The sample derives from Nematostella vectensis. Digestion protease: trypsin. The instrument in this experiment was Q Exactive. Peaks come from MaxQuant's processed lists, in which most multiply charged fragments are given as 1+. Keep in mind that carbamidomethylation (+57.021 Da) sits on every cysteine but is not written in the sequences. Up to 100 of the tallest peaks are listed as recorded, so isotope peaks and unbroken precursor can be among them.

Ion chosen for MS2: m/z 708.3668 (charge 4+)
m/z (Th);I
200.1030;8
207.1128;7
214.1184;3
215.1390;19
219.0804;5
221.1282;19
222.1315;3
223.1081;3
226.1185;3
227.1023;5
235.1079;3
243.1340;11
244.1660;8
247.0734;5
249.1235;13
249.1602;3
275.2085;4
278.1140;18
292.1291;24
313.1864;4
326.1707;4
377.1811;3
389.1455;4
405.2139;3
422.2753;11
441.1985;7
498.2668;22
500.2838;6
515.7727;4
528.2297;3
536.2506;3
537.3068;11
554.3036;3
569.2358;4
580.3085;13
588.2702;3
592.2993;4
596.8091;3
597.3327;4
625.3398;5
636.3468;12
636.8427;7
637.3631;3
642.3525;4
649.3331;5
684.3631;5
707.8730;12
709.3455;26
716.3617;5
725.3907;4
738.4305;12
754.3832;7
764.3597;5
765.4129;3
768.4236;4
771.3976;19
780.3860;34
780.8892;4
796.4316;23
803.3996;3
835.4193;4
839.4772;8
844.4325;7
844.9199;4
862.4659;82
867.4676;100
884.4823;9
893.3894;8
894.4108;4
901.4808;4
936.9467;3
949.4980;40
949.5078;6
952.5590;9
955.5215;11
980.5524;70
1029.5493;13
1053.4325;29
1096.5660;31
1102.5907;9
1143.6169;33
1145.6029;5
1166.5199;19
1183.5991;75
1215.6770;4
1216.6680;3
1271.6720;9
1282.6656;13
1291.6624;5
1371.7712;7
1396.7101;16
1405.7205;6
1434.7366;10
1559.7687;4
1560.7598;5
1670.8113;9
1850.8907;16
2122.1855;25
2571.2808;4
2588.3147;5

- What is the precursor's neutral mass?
  It is 2829.438 Da, since (m/z − 1.00728) × 4 gives that value.

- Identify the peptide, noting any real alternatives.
  LETRPQAAIYQYNVSFSPEVDFKK (confidence 99%)

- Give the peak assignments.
  * 867.4676 = b8
* 862.4659 = y7
* 1183.5991 = y10
* 980.5524 = b9
* 949.4980 = y8
* 780.3860 = y13²⁺
* 1143.6169 = b10
* 1096.5660 = y9
* 292.1291 = int YQ
* 796.4316 = b7
* 215.1390 = a2
* 278.1140 = int YN
* 1850.8907 = y15
* 1396.7101 = y12
* 580.3085 = b5-NH3
* 1282.6656 = y11
* 636.3468 = b11²⁺
* 422.2753 = y3
* 537.3068 = y4
* 243.1340 = b2
* 1434.7366 = b12
* 952.5590 = a9
* 1271.6720 = b11
* 1670.8113 = y14-NH3
* 839.4772 = a8
* 200.1030 = int QA
* 441.1985 = int PEVD
* 636.8427 = b11²⁺ isotope
* 207.1128 = int SF-CO
* 500.2838 = b4
* 227.1023 = int PE
* 1560.7598 = y13 isotope
* 2588.3147 = y22
* 716.3617 = int PEVDFK
* 275.2085 = y2
* 2571.2808 = y22-NH3
* 569.2358 = int YQYN
* 725.3907 = b6
* 597.3327 = b5
* 592.2993 = y10²⁺
* 780.8892 = y13²⁺ isotope
* 835.4193 = y14-H2O²⁺
* 326.1707 = b3-H2O
* 1559.7687 = y13
* 226.1185 = int PQ
* 377.1811 = int YNV
* 214.1184 = int NV
* 588.2702 = int PEVDF
* 405.2139 = int IYQ
* 235.1079 = int SF
* 765.4129 = y6

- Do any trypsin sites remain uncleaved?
  1, located after K23.